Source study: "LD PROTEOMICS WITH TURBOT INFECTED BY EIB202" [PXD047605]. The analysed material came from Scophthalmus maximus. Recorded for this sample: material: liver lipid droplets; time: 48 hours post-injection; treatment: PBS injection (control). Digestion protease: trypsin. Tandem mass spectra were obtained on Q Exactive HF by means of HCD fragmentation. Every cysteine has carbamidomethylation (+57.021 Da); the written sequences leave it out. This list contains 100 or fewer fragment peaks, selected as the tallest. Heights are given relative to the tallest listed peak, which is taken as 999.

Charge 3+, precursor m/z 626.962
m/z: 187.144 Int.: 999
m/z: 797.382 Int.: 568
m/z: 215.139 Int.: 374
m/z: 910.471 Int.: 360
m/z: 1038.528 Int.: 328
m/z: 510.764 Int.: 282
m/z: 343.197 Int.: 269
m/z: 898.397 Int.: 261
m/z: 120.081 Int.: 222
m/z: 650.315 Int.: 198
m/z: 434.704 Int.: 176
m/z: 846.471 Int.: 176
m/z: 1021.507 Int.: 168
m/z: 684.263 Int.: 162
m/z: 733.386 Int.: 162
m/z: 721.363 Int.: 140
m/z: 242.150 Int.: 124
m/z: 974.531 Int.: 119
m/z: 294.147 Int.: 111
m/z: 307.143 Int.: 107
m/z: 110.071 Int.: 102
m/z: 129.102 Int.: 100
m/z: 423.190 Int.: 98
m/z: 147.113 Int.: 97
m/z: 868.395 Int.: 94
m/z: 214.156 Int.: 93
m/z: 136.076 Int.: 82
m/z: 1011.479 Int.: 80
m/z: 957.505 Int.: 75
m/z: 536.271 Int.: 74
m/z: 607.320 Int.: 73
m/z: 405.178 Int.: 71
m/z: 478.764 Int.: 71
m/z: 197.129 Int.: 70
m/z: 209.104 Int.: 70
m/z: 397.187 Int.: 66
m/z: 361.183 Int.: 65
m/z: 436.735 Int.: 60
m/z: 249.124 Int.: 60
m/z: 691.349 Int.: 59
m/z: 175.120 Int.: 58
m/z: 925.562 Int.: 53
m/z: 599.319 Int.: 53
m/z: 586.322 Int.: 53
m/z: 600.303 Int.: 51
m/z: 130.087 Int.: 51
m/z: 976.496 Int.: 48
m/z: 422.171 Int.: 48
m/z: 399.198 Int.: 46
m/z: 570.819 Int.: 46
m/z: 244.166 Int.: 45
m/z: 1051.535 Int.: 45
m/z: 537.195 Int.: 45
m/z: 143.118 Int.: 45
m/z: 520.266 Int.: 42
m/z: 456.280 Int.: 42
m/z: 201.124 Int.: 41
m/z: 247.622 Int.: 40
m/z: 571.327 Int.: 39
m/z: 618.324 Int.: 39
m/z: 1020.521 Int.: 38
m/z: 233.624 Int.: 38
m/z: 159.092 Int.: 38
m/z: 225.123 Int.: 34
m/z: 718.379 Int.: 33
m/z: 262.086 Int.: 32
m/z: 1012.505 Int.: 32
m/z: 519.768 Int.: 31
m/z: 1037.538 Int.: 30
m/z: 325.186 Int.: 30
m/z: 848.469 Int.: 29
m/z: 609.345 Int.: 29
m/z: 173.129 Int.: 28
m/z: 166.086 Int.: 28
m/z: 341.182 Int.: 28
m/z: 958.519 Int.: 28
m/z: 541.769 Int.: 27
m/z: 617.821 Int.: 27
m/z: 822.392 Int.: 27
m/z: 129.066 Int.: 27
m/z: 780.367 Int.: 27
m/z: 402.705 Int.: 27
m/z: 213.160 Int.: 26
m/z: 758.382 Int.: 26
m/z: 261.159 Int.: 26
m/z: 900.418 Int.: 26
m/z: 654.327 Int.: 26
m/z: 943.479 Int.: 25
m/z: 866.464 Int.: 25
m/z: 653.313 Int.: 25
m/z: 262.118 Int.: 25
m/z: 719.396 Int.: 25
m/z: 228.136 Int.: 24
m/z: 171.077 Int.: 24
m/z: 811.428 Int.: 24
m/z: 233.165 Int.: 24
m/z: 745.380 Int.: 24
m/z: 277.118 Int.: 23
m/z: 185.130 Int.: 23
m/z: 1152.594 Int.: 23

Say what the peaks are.
- 110.071: imm(H)
- 120.081: imm(F)
- 129.102: y1-H2O
- 130.087: y1-NH3
- 147.113: y1
- 209.104: b2
- 247.622: b5(2+)
- 307.143: y2
- 325.186: int. PLN
- 361.183: b7(2+)
- 397.187: b4
- 422.171: y3
- 434.704: b8(2+)
- 537.195: y4
- 541.769: b10(2+)
- 607.320: b6
- 684.263: y5
- 721.363: b7
- 868.395: b8
- 898.397: y7
- 1011.479: y8

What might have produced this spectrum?
HATSPLNM(ox)ITLFDDCK
Reliability: 0.99

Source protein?
MARVEL domain-containing protein (F2P81_011676, A0A6A4SZ95), residues 238 to 253; the same sequence is also encoded elsewhere (other genes: 1).